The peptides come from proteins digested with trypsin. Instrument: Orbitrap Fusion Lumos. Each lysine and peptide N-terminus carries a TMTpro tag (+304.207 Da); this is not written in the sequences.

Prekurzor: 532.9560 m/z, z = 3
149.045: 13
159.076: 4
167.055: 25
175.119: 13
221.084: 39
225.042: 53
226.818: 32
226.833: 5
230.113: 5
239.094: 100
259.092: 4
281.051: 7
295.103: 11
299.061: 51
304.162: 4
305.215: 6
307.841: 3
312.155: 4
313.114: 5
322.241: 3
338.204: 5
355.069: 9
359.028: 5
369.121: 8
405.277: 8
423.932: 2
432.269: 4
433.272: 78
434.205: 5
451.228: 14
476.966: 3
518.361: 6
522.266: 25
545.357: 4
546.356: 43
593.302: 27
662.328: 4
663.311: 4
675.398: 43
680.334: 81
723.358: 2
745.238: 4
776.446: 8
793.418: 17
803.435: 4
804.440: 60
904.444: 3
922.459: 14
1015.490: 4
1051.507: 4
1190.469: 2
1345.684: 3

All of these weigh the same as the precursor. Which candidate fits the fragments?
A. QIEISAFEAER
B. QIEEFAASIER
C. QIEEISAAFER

C
Count the b and y ions that match: 7 for A, 9 for B and 13 for C.

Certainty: 99%
Labelled peaks: 159.076 int. SA, 175.119 y1, 230.113 int. SAA, 259.092 int. EE, 304.162 y2, 305.215 whole tag, 405.277 a1, 433.272 b1, 434.205 y3-17, 451.228 y3, 518.361 a2, 522.266 y4, 546.356 b2, 593.302 y5, 662.328 y6-18, 663.311 y6-17, 675.398 b3, 680.334 y6, 776.446 a4, 793.418 y7, 804.440 b4, 904.444 y8-18, 922.459 y8, 1051.507 y9